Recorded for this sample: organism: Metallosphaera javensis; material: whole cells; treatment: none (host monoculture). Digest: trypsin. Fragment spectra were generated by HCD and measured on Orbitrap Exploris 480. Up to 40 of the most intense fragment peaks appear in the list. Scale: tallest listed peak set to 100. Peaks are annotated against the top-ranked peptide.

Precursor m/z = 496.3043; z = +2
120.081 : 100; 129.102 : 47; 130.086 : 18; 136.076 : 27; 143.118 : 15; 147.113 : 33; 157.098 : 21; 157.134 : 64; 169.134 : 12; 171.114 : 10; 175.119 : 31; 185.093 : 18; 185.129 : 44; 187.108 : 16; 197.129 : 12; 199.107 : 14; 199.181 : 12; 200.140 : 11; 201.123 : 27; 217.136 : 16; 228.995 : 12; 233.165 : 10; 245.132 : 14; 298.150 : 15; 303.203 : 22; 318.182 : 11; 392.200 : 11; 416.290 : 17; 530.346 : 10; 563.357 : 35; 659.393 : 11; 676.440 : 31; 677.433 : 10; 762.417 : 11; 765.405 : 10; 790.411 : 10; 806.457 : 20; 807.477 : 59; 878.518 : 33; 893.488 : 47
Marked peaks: 147.113: y1 +K, 303.203: y3 +GV, 416.290: y4 +L, 563.357: y5 +F, 676.440: y6 +L, 807.477: y7 +M, 878.518: y8 +A, 185.129: b2 +LA, 129.102: y1-H2O, 130.086: y1-NH3, 157.134: a2, 143.118: LG-CO internal, 157.098: GV internal, 171.114: LG internal, 217.136: ML-CO internal, 245.132: ML internal, 318.182: FLG internal, 392.200: MLF internal, 120.081: immonium F
Sequence: LAMLFLGVK
Estimated confidence: 99%
Close rivals: none found
Theoretical neutral mass: 990.5936 Da
Explained intensity: 63%
Bond coverage: 7 of 8
Stretches of unproven order: G7-V8